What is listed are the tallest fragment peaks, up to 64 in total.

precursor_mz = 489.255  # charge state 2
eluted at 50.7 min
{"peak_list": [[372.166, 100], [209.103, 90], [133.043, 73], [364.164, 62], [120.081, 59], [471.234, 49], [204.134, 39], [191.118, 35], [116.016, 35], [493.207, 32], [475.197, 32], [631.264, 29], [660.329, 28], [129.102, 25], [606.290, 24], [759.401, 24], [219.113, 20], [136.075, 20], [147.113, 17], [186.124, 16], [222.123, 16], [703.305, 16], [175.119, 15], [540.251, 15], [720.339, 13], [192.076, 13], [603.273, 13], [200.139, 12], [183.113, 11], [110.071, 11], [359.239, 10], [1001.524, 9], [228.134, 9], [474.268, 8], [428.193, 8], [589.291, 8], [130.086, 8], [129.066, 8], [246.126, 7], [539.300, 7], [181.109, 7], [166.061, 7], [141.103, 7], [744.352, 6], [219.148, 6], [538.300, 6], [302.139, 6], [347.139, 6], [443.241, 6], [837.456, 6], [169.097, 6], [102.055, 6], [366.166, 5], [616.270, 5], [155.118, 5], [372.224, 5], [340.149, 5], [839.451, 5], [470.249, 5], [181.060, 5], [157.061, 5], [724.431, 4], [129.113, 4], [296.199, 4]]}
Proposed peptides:
- AFVADDIAR	0.99
Formula: C43H68N12O14 | Explained intensity: 18% | Backbone bonds with an ion: 6 of 8 | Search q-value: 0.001 | Species: Cupriavidus metallidurans | Order not fixed by the main ion series: A1-F2, I7-A8
Explained peaks: 120.081 = immonium F, 129.113 = immonium R, 175.119 = y1, 191.118 = a2, 219.113 = b2, 359.239 = y3, 474.268 = y4, 589.291 = y5, 660.329 = y6, 759.401 = y7
Further peaks fit a co-eluting peptide: AHYVC(cam)LNIEC(cam)GK [z=3] - 147.113 = y1, 204.134 = y2, 209.103 = b2, 364.164 = y3, 372.166 = b3, 471.234 = b4, 493.207 = y4, 606.290 = y5, 631.264 = b5, 720.339 = y6, 744.352 = b6

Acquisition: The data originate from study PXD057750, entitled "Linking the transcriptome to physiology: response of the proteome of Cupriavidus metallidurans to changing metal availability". Sample organism: Cupriavidus metallidurans CH34. The sample: medium: Tris-buffered mineral salt medium with sodium gluconate. The digest was prepared with trypsin. Mass spectrometer Orbitrap Exploris 480, fragmentation HCD.